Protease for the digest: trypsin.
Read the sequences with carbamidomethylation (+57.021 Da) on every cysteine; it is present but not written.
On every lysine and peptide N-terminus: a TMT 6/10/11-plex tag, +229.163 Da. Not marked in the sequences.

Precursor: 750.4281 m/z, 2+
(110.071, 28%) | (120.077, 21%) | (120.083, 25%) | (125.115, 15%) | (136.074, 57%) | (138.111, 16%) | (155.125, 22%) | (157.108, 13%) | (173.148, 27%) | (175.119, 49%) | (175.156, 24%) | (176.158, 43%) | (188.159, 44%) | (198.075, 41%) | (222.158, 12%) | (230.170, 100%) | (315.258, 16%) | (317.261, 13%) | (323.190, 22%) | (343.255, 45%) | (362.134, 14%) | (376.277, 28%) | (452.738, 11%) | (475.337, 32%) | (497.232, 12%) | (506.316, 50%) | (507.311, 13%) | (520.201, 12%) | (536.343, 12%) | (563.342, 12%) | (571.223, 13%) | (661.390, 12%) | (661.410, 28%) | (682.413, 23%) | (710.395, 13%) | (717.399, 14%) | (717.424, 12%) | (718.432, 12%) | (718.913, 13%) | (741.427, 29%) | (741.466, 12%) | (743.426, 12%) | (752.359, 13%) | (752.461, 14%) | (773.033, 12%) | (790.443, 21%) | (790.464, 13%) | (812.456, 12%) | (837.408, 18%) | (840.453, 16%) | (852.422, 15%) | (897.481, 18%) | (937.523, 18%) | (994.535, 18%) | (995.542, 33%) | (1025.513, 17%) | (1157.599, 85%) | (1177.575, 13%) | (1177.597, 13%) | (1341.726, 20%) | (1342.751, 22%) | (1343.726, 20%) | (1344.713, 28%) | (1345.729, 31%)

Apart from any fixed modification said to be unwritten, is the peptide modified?
No, nothing to report.

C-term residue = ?
K, that is, lysine.

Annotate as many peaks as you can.
376.277 [y1 +K] | 475.337 [y2 +V] | 661.410 [y4 +GE] | 790.443 [y5 +E] | 937.523 [y6 +F] | 994.535 [y7 +G] | 1157.599 [y8 +Y] | 343.255 [b1 +I] | 506.316 [b2 +Y] | 563.342 [b3 +G] | 710.395 [b4 +F] | 1025.513 [b7 +EGE] | 315.258 [a1] | 682.413 [a4] | 741.427 [prec-H2O^2+] | 120.083 [immonium F] | 136.074 [immonium Y] | 230.170 [intact tag]

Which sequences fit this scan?
IYGFEGEVK [99%]

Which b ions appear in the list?
b1, b2, b3, b4 and b7.

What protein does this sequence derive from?
Ser_thr_phosphatase domain-containing protein (HaLaN_25674, A0A699ZWQ8, Haematococcus lacustris), residues 26 to 34 (not unique: other genes encoding it, 1).